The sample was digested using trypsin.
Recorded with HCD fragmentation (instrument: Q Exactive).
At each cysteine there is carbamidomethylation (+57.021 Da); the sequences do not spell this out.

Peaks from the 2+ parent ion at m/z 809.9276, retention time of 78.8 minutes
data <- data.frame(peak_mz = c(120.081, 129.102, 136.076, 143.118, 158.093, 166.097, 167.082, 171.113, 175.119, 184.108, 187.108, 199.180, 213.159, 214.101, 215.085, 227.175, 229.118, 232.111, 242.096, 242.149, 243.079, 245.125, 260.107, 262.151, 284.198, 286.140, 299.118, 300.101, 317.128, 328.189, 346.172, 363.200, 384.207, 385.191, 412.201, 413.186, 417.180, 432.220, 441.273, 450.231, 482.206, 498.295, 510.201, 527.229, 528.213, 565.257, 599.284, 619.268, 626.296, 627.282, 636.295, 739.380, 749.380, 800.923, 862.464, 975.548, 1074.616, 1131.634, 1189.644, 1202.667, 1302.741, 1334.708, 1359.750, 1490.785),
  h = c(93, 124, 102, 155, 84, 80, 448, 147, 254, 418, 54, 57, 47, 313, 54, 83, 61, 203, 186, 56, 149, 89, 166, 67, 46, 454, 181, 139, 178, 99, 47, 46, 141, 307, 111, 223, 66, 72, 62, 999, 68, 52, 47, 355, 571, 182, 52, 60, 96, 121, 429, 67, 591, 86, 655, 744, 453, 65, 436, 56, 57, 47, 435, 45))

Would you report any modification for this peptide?
No modifications to list.

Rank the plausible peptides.
1. QMGLDVLLLADSTSR (99%)

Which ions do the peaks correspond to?
450.231 y4; 975.548 y9; 862.464 y8; 749.380 y7; 528.213 b5-NH3; 286.140 GLD internal; 1074.616 y10; 1189.644 y11; 1359.750 y13; 636.295 y6; 527.229 b5-H2O; 175.119 y1; 413.186 b4-NH3; 232.111 a2; 242.096 b2-H2O; 565.257 y5; 299.118 b3-H2O; 317.128 b3; 260.107 b2; 143.118 GL-CO internal; 243.079 b2-NH3; 171.113 GL internal; 300.101 b3-NH3; 627.282 b6-NH3; 412.201 b4-H2O; 328.189 LDV internal; 626.296 b6-H2O; 245.125 y2-NH3; 800.923 p-H2O^2; 158.093 y1-NH3; 227.175 LL internal; 432.220 y4-H2O; 262.151 y2; 739.380 b7-H2O; 417.180 MGLD internal; 441.273 LDVL internal; 229.118 LD internal; 619.268 y6-NH3; 199.180 LL-CO internal; 346.172 y3-NH3; 213.159 VL internal; 363.200 y3; 1490.785 y14